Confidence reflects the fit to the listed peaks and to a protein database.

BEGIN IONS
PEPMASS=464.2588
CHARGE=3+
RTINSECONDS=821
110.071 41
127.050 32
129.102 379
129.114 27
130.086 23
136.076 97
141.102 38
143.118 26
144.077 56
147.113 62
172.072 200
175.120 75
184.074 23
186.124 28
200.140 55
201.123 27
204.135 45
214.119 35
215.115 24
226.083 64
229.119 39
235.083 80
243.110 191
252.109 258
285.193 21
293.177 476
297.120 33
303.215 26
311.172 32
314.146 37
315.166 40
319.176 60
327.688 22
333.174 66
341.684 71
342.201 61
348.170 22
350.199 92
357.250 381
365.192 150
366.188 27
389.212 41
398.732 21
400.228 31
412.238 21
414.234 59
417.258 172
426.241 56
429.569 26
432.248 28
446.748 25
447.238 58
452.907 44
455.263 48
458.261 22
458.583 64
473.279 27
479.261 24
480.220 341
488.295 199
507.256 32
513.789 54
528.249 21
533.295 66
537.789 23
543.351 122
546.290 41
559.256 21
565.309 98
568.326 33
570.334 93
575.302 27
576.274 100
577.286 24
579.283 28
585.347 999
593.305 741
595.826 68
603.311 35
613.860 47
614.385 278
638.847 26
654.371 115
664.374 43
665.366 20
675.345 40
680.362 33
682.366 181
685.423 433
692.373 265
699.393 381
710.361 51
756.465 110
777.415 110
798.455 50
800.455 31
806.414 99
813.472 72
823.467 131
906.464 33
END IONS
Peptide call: NHIDLVNPANKR
Reliability: very strong
Elemental formula: C59H99N21O18; Theoretical neutral mass: 1389.7477 Da; Precursor mass error: +4.9 ppm; Intensity explained: 56%; Bond coverage: 11 of 11; Precursor neutral mass: 1389.755 Da; Residues whose order the peaks leave open: none
Labelled peaks: 110.07 -> Imm-H, 129.11 -> Imm-R, 175.12 -> y1, 186.12 -> internal VN-CO, 201.12 -> internal ID-CO, 214.12 -> internal VN, 229.12 -> internal ID, 235.08 -> b2-NH3, 252.11 -> b2, 293.18 -> y5++, 303.22 -> y2, 311.17 -> internal VNP, 341.68 -> y6-NH3++, 342.20 -> internal IDL, 348.17 -> b3-NH3, 350.20 -> y6++, 365.19 -> b3, 400.23 -> y3-NH3, 417.26 -> y3, 426.24 -> y11+++, 458.58 -> prec-NH3+++, 479.26 -> internal HIDL, 480.22 -> b4, 488.30 -> y4, 513.79 -> y9++, 565.31 -> a5, 568.33 -> y5-NH3, 570.33 -> y10++, 576.27 -> b5-NH3, 585.35 -> y5, 593.31 -> b5, 664.37 -> a6, 675.35 -> b6-NH3, 682.37 -> y6-NH3, 692.37 -> b6, 699.39 -> y6, 798.46 -> y7, 806.41 -> b7
Likely also present: NGAAASVPLK/2 at m/z 464.27, with 147.11 -> y1, 172.07 -> b2, 243.11 -> b3, 314.15 -> b4, 357.25 -> y3, 543.35 -> y5, 614.39 -> y6, 685.42 -> y7, 756.47 -> y8

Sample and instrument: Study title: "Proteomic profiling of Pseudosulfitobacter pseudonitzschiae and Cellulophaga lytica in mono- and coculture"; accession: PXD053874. Species listed for the study: Cellulophaga lytica and Pseudosulfitobacter pseudonitzschiae. Sample conditions: material: cells from agar colonies; medium: RMAR agar (1.2% agar). Digest: trypsin. The peptide ions were fragmented by HCD; the mass spectrometer was Orbitrap Exploris 480.